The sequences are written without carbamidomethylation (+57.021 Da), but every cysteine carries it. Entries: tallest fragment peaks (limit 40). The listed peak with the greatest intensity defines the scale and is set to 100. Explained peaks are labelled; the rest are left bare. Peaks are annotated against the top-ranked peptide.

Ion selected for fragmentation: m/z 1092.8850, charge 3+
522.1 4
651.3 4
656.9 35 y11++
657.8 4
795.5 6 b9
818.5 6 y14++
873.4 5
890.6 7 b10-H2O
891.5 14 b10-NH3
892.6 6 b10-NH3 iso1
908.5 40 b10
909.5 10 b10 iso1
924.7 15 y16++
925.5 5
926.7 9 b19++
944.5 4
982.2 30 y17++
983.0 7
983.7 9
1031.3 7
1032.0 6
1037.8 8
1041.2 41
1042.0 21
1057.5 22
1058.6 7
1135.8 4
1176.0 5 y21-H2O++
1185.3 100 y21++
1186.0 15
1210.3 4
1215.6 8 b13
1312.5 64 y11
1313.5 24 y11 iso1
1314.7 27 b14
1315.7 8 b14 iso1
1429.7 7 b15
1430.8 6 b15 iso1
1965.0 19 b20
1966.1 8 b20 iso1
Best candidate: LIAGPAANSLPPIVDPDPLIPCDLM(+15.99)DGRDAF, 60%
Precursor neutral mass: 3275.633 Da

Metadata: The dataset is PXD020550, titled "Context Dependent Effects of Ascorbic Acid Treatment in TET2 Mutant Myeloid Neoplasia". Sample: Homo sapiens. Proteolytic enzyme: trypsin. Fragment spectra were generated by CID and measured on LTQ Orbitrap Elite. Fragment masses are of low resolution, good to about 0.5 m/z.